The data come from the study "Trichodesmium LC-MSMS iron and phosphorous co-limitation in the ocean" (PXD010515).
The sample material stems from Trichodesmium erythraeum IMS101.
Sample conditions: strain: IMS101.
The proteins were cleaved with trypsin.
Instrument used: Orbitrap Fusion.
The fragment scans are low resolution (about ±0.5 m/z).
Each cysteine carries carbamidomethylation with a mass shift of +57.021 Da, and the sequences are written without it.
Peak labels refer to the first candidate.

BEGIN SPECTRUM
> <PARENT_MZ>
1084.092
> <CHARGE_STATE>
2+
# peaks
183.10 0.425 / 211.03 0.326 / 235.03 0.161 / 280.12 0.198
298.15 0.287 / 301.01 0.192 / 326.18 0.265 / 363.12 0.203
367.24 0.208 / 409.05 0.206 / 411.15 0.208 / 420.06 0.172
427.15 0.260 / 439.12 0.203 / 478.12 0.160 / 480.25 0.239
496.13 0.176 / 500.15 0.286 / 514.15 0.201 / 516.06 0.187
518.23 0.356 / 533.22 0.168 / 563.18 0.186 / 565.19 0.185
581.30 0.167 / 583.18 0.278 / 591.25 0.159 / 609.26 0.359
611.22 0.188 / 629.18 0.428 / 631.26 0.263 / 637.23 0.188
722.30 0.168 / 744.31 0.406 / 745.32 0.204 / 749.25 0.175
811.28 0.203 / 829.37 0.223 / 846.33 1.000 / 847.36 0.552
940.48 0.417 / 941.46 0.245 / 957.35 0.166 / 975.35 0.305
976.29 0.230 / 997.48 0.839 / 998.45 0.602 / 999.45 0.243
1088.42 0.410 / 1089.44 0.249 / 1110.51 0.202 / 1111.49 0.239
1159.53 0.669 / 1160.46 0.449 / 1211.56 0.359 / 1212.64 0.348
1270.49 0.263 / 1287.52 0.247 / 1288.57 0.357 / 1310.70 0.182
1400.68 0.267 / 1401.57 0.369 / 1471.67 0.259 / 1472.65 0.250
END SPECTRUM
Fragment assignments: 211.03 b2-H2O, 298.15 a3, 326.18 b3, 411.15 a4, 439.12 b4, 500.15 y4-H2O, 518.23 y4, 631.26 y5, 637.23 b6-H2O, 744.31 y6, 745.32 y6+i, 829.37 a8, 940.48 y8, 941.46 y8+i, 997.48 y9, 998.45 y9+i, 1110.51 y10, 1211.56 y11, 1310.70 y12
Candidate peptides:
- LDPLSESDVTLGPVLLELEK: 0.99
PTMs: none | Molecular formula: C97H163N21O34 | Calculated mass: 2166.1671 Da | Explained intensity: 33% | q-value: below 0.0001 | From protein: Lipase (Tery_3878, Q10XV8) | Location: 80-99 | Protein's organism: Trichodesmium erythraeum | Neutral mass: 2166.169 Da | Residues the ladder does not order: L1-P3, S5-D8, P13-V14, E17-K20